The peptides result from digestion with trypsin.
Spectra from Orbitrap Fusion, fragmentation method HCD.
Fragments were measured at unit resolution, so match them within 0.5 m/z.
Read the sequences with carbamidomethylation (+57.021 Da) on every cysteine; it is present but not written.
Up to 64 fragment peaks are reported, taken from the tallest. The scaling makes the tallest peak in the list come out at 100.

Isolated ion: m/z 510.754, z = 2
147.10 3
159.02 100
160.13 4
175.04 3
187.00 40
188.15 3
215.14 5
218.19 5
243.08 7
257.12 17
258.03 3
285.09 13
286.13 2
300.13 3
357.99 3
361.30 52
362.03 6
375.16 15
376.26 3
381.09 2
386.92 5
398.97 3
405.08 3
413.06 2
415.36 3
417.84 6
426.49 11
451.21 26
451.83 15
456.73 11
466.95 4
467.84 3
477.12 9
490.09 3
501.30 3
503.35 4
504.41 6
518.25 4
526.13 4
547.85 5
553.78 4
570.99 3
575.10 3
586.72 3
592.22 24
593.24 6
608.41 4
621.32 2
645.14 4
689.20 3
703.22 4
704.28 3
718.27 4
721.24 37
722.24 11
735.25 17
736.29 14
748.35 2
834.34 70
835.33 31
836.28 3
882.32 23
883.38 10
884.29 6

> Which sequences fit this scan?
  SVLEDCVAK, 0.99

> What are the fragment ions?
ion	m/z
y1	147.10
a2	159.02
b2	187.00
y2	218.19
y6++	361.30
y4	477.12
b5-H2O	526.13
y5	592.22
y5 M+1	593.24
y6-H2O	703.22
y6	721.24
y6 M+1	722.24
y7	834.34
y7 M+1	835.33